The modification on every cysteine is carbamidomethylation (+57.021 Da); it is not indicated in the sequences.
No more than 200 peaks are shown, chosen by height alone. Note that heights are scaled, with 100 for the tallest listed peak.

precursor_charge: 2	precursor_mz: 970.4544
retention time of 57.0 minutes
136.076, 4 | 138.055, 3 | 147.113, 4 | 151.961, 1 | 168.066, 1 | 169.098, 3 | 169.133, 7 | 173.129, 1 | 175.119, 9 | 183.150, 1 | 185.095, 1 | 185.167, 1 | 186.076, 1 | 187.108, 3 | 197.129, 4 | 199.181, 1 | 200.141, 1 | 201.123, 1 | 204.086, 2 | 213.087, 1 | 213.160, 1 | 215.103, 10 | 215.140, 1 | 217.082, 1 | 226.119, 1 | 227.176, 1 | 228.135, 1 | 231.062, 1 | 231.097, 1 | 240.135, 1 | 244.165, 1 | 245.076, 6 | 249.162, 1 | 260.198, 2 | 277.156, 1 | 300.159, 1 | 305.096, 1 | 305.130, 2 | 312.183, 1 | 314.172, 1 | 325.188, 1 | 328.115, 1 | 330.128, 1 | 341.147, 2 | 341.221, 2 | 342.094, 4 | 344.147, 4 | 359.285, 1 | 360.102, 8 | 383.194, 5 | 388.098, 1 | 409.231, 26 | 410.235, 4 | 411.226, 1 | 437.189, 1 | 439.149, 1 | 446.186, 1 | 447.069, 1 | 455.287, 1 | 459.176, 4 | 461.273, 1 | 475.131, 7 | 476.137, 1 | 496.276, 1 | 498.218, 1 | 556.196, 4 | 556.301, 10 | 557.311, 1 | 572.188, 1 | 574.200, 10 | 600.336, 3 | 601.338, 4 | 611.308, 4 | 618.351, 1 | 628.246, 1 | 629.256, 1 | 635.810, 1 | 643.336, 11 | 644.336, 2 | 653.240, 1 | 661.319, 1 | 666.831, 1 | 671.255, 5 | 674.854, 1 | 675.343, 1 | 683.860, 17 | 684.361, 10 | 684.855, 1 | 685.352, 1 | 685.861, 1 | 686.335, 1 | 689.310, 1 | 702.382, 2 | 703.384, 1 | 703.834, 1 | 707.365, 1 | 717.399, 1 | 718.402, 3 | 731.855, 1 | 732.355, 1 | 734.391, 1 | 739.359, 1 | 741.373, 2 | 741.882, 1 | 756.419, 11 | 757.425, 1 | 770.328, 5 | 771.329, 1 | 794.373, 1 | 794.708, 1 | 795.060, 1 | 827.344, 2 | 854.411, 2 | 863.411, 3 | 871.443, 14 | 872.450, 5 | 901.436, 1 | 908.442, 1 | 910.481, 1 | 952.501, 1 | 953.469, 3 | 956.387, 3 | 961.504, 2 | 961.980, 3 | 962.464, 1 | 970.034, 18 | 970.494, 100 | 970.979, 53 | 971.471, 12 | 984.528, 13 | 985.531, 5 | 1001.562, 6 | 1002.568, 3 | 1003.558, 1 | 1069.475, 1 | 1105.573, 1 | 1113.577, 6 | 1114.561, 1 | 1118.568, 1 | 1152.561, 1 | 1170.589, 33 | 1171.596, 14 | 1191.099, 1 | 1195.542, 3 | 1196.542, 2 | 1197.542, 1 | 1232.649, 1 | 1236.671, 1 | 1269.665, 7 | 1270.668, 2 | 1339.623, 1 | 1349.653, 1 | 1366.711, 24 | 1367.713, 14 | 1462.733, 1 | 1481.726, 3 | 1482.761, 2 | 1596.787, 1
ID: VDEDDPVGEIDLSFPHR 0.99
Formula: C84H126N22O31
Error: -0.9 ppm
Explained intensity: 53%
Cleavages seen: 15 of 16
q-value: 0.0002
Species: Psylliodes chrysocephalus
Annotation: 169.133: int PV-CO | 173.129: int LS-CO | 175.119: y1 | 187.108: a2 | 197.129: int PV | 201.123: int LS | 213.087: int DP | 215.103: b2 | 217.082: int DE-CO | 231.062: int DD | 245.076: int DE | 300.159: int GEI | 312.183: y2 | 328.115: int DDP | 342.094: int DED-H2O | 344.147: b3 | 360.102: int DED | 383.194: int PVGE | 409.231: y3 | 410.235: y3 13C | 459.176: b4 | 475.131: int DEDD | 476.137: int DEDD 13C | 496.276: int PVGEI | 556.196: b5-H2O | 556.301: y4 | 574.200: b5 | 611.308: int PVGEID | 643.336: y5 | 644.336: y5 13C | 653.240: b6-H2O | 671.255: b6 | 674.854: y12-H2O++ | 675.343: y12-NH3++ | 683.860: y12++ | 684.361: y12++ 13C | 741.373: y13++ | 756.419: y6 | 757.425: y6 13C | 770.328: b7 | 771.329: b7 13C | 827.344: b8 | 854.411: y7-NH3 | 863.411: y15++ | 871.443: y7 | 872.450: y7 13C | 956.387: b9 | 984.528: y8 | 985.531: y8 13C | 1069.475: b10 | 1113.577: y9 | 1170.589: y10 | 1171.596: y10 13C | 1269.665: y11 | 1270.668: y11 13C | 1366.711: y12 | 1367.713: y12 13C | 1481.726: y13 | 1596.787: y14

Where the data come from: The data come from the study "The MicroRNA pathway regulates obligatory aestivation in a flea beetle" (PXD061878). This one is from Psylliodes chrysocephalus. The sample: material: whole body, adult females (pool of 4). Digestion of the proteins employed trypsin. Spectra were acquired by HCD fragmentation; the instrument was Q Exactive.